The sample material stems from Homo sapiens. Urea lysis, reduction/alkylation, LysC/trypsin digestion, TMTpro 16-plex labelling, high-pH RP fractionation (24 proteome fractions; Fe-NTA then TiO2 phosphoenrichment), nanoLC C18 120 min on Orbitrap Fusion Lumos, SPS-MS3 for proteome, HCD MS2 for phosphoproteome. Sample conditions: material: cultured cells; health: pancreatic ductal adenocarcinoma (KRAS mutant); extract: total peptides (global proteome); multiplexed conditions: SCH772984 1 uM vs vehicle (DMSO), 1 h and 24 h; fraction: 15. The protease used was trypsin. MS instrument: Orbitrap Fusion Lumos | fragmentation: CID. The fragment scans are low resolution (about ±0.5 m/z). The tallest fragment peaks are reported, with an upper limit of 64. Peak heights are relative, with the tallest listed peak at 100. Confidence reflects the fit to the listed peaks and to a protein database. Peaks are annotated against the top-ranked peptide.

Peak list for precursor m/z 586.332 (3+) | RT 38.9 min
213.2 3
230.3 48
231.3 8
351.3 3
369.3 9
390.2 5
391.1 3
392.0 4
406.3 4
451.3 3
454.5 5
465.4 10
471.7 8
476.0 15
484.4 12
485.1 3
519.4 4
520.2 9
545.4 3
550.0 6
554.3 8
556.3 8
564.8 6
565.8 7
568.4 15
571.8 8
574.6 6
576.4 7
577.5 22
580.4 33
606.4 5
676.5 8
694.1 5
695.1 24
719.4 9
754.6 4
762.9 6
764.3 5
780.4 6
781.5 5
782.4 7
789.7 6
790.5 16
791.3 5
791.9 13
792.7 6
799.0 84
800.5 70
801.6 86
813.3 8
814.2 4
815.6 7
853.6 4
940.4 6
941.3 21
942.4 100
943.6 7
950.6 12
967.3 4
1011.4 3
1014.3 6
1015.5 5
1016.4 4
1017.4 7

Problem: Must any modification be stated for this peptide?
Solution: Yes. Modification(s): a TMTpro tag on the N-terminus and carbamidomethylation on C9.

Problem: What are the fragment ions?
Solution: 369.3 is y3 +PPR, 813.3 is y6 +QC(+57.02)R, 967.3 is y8 +PG, 484.4 is y8^2, 520.2 is y9^2 +A, 576.4 is y10^2 +I, 676.5 is y12^2 +LS, 406.3 is b1 +(+304.21)-T, 519.4 is b2 +L, 606.4 is b3 +S, 719.4 is b4 +I, 790.5 is b5 +A, 695.1 is b10^2, 791.9 is b12^2 +PP, 580.4 is parent-H2O^3, 814.2 is y6 iso1

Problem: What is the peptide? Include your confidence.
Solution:
1. (+304.21)-TLSIAPGQC(+57.02)RPPR (99%)